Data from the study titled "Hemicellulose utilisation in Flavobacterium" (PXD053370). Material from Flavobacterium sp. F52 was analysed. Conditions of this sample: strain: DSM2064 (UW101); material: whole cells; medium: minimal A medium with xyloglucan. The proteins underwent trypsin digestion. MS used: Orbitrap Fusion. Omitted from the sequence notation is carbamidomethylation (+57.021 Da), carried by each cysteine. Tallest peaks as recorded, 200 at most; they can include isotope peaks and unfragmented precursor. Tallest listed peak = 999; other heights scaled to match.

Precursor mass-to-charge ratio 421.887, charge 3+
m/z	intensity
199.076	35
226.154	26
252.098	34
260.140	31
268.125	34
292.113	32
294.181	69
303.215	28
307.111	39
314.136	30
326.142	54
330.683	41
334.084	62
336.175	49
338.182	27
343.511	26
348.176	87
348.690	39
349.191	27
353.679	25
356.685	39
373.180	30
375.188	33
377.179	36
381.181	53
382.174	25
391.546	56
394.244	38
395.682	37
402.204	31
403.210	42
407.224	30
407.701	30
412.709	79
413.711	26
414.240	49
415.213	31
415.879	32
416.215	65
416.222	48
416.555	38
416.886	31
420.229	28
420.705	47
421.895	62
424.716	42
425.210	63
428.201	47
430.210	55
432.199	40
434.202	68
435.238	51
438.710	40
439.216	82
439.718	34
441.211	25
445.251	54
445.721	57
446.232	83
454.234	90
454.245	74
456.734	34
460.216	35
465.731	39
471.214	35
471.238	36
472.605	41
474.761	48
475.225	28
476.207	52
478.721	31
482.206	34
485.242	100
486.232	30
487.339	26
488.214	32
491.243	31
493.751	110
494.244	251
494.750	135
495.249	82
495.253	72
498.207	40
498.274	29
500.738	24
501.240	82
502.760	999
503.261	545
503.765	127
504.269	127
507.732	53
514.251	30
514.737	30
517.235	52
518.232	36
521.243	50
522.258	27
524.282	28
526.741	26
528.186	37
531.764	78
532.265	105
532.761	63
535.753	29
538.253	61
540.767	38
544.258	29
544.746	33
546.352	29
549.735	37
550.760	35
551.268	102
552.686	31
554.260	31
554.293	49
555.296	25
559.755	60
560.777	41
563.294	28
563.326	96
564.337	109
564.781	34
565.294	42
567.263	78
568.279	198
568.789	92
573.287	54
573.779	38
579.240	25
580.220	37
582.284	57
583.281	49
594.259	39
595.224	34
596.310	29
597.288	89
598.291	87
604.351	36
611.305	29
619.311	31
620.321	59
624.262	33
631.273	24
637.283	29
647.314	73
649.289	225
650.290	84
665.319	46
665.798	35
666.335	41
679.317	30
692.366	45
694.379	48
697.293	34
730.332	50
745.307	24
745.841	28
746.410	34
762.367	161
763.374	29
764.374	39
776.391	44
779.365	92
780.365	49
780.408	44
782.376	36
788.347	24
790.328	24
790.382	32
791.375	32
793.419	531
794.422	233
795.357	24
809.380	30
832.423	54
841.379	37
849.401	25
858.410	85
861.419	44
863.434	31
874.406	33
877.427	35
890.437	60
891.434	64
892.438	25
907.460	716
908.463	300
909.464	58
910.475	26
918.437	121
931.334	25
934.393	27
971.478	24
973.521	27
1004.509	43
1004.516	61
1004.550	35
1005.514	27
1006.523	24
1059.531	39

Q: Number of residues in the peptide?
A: It has 10 residues.

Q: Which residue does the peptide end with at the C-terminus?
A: The residue is lysine (K).

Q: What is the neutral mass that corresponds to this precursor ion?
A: Computed: 1262.639 Da. Method: (m/z − 1.00728) × 3.

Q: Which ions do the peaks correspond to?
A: 407.224 y3 +PYK, 563.326 y4 +R, 692.366 y5 +E, 793.419 y6 +T, 907.460 y7 +N, 454.234 y7++, 1004.516 y8 +P, 502.760 y8++, 568.279 y9++ +M, 260.140 b2 +KM, 471.238 b4 +PN, 776.391 y6-NH3, 890.437 y7-NH3, 445.721 y7-NH3++, 493.751 y8-H2O++, 494.244 y8-NH3++, 550.760 b9-NH3++, 415.879 parent-H2O+++, 416.215 parent-NH3+++, 501.240 int(NTER), 598.291 int(PNTER), 494.750 y8-NH3++ M+1, 495.249 y8-NH3++ M+2, 495.253 y8-NH3++ M+2, 503.261 y8++ M+1, 503.765 y8++ M+2, 504.269 y8++ M+3, 794.422 y6 M+1, 891.434 y7-NH3 M+1, 892.438 y7-NH3 M+2, 908.463 y7 M+1, 909.464 y7 M+2, 910.475 y7 M+3, 1005.514 y8 M+1, 1006.523 y8 M+2

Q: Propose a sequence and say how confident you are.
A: KMPNTERPYK
Estimated confidence: 99%
Other candidates: none

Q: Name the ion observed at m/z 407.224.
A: Ion y3 is the peak at m/z 407.224: the last 3 residues (PYK), charge 1+.

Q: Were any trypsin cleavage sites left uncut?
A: 1, namely after K1.

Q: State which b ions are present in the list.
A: b2 and b4.

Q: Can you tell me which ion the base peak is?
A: m/z 502.760 is due to y8++, that is, the last 8 residues (PNTERPYK), charge 2+.